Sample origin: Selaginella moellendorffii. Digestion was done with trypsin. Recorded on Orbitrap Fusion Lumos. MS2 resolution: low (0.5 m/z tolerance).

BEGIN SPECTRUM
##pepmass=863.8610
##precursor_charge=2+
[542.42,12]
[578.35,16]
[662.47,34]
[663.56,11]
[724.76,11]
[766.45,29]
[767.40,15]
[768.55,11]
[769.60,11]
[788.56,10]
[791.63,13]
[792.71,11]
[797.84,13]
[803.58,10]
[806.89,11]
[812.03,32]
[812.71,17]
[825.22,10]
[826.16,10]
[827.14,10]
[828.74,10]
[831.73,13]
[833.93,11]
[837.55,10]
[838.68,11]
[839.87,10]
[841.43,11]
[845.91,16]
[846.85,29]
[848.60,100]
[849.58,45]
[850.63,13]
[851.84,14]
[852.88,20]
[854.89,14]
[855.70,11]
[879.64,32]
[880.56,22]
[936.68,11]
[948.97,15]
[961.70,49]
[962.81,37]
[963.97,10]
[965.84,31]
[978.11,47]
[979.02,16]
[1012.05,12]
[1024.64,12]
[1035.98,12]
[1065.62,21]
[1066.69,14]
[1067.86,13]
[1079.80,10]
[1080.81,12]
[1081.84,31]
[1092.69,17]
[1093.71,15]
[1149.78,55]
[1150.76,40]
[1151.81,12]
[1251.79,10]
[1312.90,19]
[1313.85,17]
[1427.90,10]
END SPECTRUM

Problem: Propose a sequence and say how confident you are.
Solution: DPSDYGMLGEWWDR [secure]

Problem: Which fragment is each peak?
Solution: 662.47 [y4], 791.63 [y5], 848.60 [y6], 961.70 [y7], 1092.69 [y8], 1149.78 [y9], 1312.90 [y10], 1427.90 [y11], 578.35 [b5], 766.45 [b7], 879.64 [b8], 936.68 [b9], 1065.62 [b10], 1251.79 [b11], 663.56 [y4 M+1], 767.40 [b7 M+1], 849.58 [y6 M+1], 880.56 [b8 M+1], 962.81 [y7 M+1], 1066.69 [b10 M+1], 1150.76 [y9 M+1], 1313.85 [y10 M+1]